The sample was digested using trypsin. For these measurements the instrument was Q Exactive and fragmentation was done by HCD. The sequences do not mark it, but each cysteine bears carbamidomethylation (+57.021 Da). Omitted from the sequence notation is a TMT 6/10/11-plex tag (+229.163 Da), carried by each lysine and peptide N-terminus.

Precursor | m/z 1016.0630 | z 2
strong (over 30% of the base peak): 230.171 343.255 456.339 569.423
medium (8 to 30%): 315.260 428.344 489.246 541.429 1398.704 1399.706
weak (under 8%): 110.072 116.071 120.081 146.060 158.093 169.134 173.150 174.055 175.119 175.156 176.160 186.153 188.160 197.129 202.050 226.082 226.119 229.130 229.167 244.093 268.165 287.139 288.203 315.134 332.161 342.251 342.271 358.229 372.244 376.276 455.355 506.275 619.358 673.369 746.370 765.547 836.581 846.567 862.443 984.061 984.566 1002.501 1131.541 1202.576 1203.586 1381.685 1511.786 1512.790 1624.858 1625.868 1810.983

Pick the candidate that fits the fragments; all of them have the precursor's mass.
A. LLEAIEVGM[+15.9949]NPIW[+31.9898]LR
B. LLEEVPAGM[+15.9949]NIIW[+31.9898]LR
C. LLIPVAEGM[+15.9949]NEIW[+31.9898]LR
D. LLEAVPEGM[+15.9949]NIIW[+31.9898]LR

Answer: C
Count the b and y ions that match: 7 for A, 6 for B, 10 for C and 6 for D.

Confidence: probable, 90%
Assigned peaks: y_1-NH3 158.093, PV-CO internal 169.134, y_1 175.119, PV internal 197.129, NE-H2O internal 226.082, intact tag 230.171, NE internal 244.093, PVA internal 268.165, y_2 288.203, a_1 315.260, IW[+31.9898] internal 332.161, b_1 343.255, a_2 428.344, b_2 456.339, y_3-NH3 489.246, y_3 506.275, a_3 541.429, b_3 569.423, y_4 619.358, b_5 765.547, b_6 836.581, y_6 862.443, parent-CH4SO++ 984.061, parent-CH4SO++ 13C 984.566, y_8-CH4SO 1002.501, y_9-CH4SO 1131.541, y_10-CH4SO 1202.576, y_10-CH4SO 13C 1203.586, y_12-CH4SO 1398.704, y_12-CH4SO 13C 1399.706, y_13-CH4SO 1511.786, y_13-CH4SO 13C 1512.790